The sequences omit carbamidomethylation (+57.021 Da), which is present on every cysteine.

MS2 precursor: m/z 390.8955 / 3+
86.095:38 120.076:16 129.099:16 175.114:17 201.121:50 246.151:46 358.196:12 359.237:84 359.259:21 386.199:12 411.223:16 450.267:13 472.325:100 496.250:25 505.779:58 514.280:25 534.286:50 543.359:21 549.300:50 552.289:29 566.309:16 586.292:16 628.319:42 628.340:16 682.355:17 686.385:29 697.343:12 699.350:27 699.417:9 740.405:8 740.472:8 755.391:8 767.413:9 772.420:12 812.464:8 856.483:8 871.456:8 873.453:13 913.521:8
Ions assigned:
| m/z | ion |
|---|---|
| 246.151 | y2 |
| 359.237 | y3 |
| 472.325 | y4 |
| 543.359 | y5 |
| 772.420 | y7 |
| 514.280 | b5 |
| 628.340 | b6 |
| 699.350 | b7 |
| 812.464 | b8 |
| 755.391 | y7-NH3 |
| 86.095 | imm. L/I |
Rank 1: IALTDNALIAR (0.99)
Mods: none | Monoisotopic mass: 1169.6768 Da | Error: -10.4 ppm | Intensity explained: 39% | Cleavages seen: 6 of 10 | Neutral mass: 1169.665 Da

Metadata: The biological material was derived from Homo sapiens. Conditions of this sample: strain: induced pluripotent stem cell line 606A1, passage 46; material: cell lysate. Protease for the digest: trypsin. MS used: TripleTOF 5600.